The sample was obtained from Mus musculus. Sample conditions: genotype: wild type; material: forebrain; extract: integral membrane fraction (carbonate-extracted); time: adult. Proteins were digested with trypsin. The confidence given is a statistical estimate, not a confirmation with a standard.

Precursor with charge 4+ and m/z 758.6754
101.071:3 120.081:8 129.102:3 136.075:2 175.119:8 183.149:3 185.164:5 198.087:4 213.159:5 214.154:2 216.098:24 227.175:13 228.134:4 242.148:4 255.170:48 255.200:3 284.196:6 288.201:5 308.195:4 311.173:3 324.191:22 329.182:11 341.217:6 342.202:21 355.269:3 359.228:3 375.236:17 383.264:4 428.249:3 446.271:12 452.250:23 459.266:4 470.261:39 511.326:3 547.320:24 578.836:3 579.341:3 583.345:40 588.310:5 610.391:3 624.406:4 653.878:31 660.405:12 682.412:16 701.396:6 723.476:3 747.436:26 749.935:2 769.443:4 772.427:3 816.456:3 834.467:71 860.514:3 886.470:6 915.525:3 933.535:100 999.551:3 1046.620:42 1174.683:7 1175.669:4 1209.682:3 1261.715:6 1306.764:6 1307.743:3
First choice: IVAVIGAVVDVQFDEGLPPILNALEVQGR
Estimated probability: 0.99
PTMs: none | Molecular formula: C138H227N35O41 | Theoretical neutral mass: 3030.6754 Da | Precursor mass error: -0.9 ppm | Intensity explained: 15% | Bond coverage: 14 of 28 | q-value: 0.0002 | Order taken from the database: I1-V2, I5-A7, V9-L17, P19-I20, V26-G28
Interpreted peaks: y12++ = 653.878 | y1+ = 175.119 | F immonium = 120.081 | y6+ = 701.396 | b3+ = 284.196 | y12+ = 1306.764 | y8+ = 886.470 | y5+ = 588.310 | b2+ = 213.159 | a2+ = 185.164 | b7+ = 624.406 | b4+ = 383.264 | y4+ = 459.266 | Q immonium = 101.071 | y11+ = 1209.682 | y9+ = 999.551 | b8+ = 723.476 | a4+ = 355.269 | y7+ = 772.427